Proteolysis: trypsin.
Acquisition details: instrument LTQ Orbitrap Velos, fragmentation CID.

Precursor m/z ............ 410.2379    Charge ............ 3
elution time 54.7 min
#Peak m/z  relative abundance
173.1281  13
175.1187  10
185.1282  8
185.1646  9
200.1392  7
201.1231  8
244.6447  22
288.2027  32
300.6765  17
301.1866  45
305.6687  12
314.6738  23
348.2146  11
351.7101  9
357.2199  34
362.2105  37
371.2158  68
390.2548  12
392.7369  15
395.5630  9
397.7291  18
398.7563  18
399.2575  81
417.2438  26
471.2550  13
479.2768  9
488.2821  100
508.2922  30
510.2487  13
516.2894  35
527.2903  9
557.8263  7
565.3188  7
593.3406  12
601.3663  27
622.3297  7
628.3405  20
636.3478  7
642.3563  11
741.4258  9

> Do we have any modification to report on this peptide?
Yes. Mods: deamidation on Q9.

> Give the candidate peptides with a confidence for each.
- VGRDVTLAQ[Deamidated]LR (confidence 98%)

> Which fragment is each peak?
y1 175.1187
y2 288.2027
y3 417.2438
y4 488.2821
y4++ 244.6447
y5 601.3663
y5++ 301.1866
y6++ 351.7101
y10++ 565.3188
b5 527.2903
b6 628.3405
b6++ 314.6738
b7 741.4258
b7++ 371.2158
b9++ 471.2550
b6-H2O++ 305.6687
b7-H2O++ 362.2105
b8-H2O++ 397.7291
internal VT-CO 173.1281
internal LA 185.1282
internal VT 201.1231

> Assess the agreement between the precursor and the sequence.
Computed m/z 410.2385, giving -1.4 ppm error.